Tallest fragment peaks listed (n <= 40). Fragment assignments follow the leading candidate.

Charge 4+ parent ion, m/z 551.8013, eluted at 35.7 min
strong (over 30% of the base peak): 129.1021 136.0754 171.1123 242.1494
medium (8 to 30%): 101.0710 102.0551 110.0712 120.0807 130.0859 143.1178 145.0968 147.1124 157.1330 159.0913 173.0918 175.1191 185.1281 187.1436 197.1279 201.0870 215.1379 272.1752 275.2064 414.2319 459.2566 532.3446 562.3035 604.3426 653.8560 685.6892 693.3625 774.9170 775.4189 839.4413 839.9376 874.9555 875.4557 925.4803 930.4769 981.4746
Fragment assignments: 147.11 y1 +K | 275.21 y2 +K | 532.34 y4 +EK | 653.86 y11 2+ | 774.92 y13 2+ +EI | 839.44 y14 2+ +E | 874.96 y15 2+ +A | 925.48 y16 2+ +T | 171.11 b2 +LG | 242.15 b3 +A | 129.10 y1-H2O | 130.09 y1-NH3 | 143.12 a2 | 102.06 immonium E | 775.42 y13 2+ isotope | 839.94 y14 2+ isotope | 875.46 y15 2+ isotope
Candidate: LGALTAEEIALKM(ox)EADEKKK
Assignment confidence: 99%
Alternative assignments: none
Molecular formula: C95H166N24O33S; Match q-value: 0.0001; Measured neutral mass: 2203.176 Da; Order taken from the database: L1-G2, E8-I9, A10-D16, E17-K18

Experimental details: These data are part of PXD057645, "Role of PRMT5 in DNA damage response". Sample: Homo sapiens. The peptides result from digestion with trypsin. Precursors were fragmented using HCD; instrument: Orbitrap Exploris 240.